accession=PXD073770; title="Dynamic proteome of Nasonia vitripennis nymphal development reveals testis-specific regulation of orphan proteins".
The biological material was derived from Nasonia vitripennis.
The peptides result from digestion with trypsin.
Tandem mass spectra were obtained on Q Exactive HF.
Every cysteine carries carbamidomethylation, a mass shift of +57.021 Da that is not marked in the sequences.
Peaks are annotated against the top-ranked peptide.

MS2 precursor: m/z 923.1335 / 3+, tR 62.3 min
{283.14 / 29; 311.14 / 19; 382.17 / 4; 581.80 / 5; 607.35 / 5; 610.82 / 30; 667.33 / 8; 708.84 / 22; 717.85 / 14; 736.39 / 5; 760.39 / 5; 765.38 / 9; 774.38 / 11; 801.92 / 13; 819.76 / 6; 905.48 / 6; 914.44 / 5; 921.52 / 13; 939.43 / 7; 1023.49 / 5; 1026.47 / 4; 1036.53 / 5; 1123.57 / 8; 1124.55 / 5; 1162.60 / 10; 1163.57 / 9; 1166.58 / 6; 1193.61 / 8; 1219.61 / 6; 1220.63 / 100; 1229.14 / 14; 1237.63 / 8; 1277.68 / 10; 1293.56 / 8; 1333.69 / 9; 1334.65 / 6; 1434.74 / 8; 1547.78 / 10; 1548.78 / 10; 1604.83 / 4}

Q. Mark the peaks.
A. 283.14 is a2, 311.14 is b2, 382.17 is b3, 607.35 is y5, 610.82 is y11^2+, 667.33 is b12^2+, 708.84 is b13-H2O^2+, 717.85 is b13^2+, 736.39 is y6, 765.38 is b14-H2O^2+, 774.38 is b14^2+, 819.76 is y23^3+, 921.52 is y8, 1026.47 is b9, 1036.53 is y9, 1123.57 is y10, 1193.61 is y22^2+, 1220.63 is y11, 1229.14 is y23^2+, 1237.63 is b23-H2O^2+, 1333.69 is y12, 1434.74 is y13, 1547.78 is b14, 1548.78 is b14 M+1, 1604.83 is y15

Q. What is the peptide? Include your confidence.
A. YFAGCADKIHGLTIPSDGKEFALTR (99%)